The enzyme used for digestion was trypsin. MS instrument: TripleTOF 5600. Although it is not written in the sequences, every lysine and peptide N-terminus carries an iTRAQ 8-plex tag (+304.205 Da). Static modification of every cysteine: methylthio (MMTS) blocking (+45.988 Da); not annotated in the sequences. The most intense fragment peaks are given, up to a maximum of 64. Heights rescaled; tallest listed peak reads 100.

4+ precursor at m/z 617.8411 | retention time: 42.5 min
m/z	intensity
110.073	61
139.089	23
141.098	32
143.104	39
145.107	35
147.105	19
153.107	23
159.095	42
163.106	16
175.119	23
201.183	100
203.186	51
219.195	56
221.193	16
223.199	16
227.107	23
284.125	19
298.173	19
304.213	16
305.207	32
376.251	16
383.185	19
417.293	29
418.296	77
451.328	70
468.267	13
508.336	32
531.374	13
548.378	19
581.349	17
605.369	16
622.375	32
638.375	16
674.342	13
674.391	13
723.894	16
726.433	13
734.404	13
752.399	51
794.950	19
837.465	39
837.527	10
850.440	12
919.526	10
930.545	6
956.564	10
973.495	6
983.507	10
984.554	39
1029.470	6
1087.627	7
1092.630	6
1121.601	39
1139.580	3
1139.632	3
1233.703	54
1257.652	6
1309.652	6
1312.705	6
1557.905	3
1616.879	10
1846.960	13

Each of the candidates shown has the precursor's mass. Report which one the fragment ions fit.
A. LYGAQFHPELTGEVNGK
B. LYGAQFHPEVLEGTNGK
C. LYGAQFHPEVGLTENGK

Candidate C.

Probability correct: 99%
Labelled peaks: 508.336 y2 | 622.375 y3 | 418.296 b1 | 581.349 b2 | 638.375 b3 | 837.465 b5 | 984.554 b6 | 1121.601 b7 | 674.342 b9(2+) | 723.894 b10(2+) | 752.399 b11(2+) | 1616.879 b12 | 1846.960 b14 | 734.404 y4-NH3 | 110.073 Imm-H